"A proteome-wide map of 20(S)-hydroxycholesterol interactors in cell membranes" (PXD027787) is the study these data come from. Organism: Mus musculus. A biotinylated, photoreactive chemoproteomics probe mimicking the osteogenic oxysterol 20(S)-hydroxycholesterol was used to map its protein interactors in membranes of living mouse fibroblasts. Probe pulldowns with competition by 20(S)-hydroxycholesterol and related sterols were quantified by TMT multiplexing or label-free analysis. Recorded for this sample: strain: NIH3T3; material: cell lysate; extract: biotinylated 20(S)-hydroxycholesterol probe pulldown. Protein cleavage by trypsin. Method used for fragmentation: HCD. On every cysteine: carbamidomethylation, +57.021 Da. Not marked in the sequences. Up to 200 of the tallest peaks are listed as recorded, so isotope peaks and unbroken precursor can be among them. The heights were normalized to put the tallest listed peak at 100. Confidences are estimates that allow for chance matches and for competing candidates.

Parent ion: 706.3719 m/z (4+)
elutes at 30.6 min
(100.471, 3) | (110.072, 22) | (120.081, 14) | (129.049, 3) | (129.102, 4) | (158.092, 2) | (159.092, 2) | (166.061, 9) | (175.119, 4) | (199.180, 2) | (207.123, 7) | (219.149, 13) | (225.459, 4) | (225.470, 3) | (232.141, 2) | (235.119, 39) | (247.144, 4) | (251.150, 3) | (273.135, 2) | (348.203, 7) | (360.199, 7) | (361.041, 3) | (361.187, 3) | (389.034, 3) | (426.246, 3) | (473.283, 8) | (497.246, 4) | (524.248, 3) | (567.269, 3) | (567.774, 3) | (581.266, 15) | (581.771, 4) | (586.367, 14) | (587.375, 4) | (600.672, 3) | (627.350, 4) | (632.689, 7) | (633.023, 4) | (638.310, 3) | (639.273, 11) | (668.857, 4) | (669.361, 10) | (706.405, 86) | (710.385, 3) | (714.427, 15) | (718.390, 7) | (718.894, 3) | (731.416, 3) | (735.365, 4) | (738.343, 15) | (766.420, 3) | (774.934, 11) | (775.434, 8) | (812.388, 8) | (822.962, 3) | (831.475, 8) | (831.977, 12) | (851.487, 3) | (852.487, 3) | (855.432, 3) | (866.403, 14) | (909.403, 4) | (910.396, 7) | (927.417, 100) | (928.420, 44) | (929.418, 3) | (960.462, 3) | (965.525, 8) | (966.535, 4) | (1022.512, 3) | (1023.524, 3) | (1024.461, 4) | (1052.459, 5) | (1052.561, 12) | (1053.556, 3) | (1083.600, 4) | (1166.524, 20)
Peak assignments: y1 (175.12), y2 (232.14), y3 (360.20), y4 (473.28), y5 (586.37), y6 (714.43), y7 (851.49), y7++ (426.25), y8 (965.53), y9 (1052.56), y12++ (668.86), y13++ (718.39), y14++ (774.93), y15++ (831.48), y17+++ (632.69), b4 (497.25), b7 (812.39), b8 (927.42), b9 (1024.46), b10++ (581.27), y1-NH3 (158.09), y14-NH3++ (766.42), y15-NH3++ (822.96), b8-H2O (909.40), b8-NH3 (910.40), int. PH-CO (207.12), int. PH (235.12), int. HL (251.15), int. PHL (348.20), immonium H (110.07), b10++ M+1 (581.77), y5 M+1 (587.38), y17+++ M+1 (633.02), y13++ M+1 (718.89), y14++ M+1 (775.43), y15++ M+1 (831.98), y7 M+1 (852.49), b8 M+1 (928.42), b8 M+2 (929.42), y8 M+1 (966.54), y9 M+1 (1053.56)
Top hit: RPQDISDDPHLIVGNISNHQLIQGR, near certain
Error: +0.1 ppm | Cleavages seen: 17 of 24 | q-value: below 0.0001 | Observed mass: 2821.458 Da | Order not fixed by the main ion series: R1-D4, I5-D7, G14-I16